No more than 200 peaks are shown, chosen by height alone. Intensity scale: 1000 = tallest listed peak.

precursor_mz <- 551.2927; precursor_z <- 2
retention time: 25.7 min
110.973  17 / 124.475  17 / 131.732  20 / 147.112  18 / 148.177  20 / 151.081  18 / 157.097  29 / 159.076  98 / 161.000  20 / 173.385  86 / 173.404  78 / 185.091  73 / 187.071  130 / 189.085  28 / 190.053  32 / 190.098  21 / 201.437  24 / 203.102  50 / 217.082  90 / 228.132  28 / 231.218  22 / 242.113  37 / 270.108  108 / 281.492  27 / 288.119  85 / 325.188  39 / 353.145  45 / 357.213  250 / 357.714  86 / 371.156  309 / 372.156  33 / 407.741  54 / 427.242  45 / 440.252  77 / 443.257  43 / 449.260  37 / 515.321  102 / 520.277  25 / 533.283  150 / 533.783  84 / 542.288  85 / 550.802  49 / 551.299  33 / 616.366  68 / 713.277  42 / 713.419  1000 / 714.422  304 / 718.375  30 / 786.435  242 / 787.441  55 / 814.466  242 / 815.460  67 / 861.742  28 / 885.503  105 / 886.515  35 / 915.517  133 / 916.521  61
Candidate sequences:
  DATTPGGIIEK - 99%
PTMs: none; Chemical formula: C47H80N12O18; Calculated mass: 1100.5714 Da; Precursor mass error: -0.5 ppm; Intensity explained: 64%; Backbone bonds with an ion: 5 of 10; Source protein: Large ribosomal subunit protein uL24 (rplX, A0A0D8FWT7); Species: Ferrimicrobium acidiphilum; Order not shown by the fragments: D1-A2, G6-E10
Peak annotations:
147.112: y1+
616.366: y6+
713.419: y7+
357.213: y7++
814.466: y8+
407.741: y8++
915.517: y9+
187.071: b2+
288.119: b3+
449.260: y9-H2O++
270.108: b3-H2O+
371.156: b4-H2O+
159.076: a2+
542.288: precursor-H2O++
185.091: int. TT-H2O
203.102: int. TT
228.132: int. GGI
325.188: int. PGGI
357.714: y7++ isotope
372.156: b4-H2O+ isotope
714.422: y7+ isotope
916.521: y9+ isotope

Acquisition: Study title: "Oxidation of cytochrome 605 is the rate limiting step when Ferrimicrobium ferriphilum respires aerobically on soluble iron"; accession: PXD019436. The sample comes from Ferrimicrobium acidiphilum DSM 19497. Digestion protease: trypsin. Data were collected with HCD fragmentation on Orbitrap Fusion.